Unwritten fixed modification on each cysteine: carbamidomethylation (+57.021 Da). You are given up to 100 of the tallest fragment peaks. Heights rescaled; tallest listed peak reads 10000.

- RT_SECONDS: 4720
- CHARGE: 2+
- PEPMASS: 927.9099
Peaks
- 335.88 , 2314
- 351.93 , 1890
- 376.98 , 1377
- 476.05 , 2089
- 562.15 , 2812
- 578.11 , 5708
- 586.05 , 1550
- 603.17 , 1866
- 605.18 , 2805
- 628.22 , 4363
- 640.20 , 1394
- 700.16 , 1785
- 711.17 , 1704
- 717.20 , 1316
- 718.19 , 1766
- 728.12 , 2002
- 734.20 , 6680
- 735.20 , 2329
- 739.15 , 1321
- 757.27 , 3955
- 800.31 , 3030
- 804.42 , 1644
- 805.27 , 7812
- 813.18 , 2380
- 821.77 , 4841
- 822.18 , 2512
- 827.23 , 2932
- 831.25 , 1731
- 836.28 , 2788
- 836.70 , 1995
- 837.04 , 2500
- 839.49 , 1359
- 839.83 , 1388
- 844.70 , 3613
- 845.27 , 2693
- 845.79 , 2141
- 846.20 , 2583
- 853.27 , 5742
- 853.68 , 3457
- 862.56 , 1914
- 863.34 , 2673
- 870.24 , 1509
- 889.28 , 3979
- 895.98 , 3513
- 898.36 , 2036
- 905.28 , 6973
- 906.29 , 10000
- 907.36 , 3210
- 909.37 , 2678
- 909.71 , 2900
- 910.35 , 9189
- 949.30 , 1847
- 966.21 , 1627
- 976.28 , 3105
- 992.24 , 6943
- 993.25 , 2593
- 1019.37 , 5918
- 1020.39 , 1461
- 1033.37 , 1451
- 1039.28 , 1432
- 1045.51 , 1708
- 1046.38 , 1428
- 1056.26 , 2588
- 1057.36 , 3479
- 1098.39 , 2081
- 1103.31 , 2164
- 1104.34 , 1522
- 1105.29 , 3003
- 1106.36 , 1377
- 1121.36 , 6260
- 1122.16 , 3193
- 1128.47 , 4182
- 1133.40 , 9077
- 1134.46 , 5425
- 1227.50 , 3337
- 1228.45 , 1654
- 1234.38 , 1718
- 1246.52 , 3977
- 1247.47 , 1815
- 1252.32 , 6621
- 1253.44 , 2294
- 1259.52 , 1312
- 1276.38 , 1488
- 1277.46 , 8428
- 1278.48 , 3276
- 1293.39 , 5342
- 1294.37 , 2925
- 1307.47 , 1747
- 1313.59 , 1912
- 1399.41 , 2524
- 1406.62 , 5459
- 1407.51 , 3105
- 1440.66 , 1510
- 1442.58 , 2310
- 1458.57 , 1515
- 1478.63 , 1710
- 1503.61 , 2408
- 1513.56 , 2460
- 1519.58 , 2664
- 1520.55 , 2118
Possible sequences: {"IVENFMESGNRPEWM[Oxidation]": "95%"}
Calculated mass: 1853.8077 Da
Neutral mass: 1853.805 Da
Order not fixed by the main ion series: I1-V2, G9-R11, P12-E13, W14-M15
Marked peaks: y2 (351.93), y4 (578.11), y7 (905.28), y8 (992.24), y9 (1121.36), y10 (1252.32), y11 (1399.41), y11++ (700.16), y12 (1513.56), y12++ (757.27), y13++ (821.77), b5 (603.17), b7 (863.34), b11 (1277.46), b13 (1503.61), y6-NH3 (831.25), y10-H2O (1234.38), b7-H2O (845.27), b11-H2O (1259.52), b6-NH3 or y5-NH3 (717.20), y5 or b6 (734.20), y9-H2O or b10-H2O (1103.31), y8 13C (993.25), y10 13C (1253.44), b11 13C (1278.48)

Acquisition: Organism(s): Rhizobium cf. leguminosarum. Sample conditions: material: whole cell lysate; treatment: sulfoquinovose. Proteins were digested with trypsin. Setup: LTQ Orbitrap Elite, CID. Fragment tolerance: 0.5 m/z.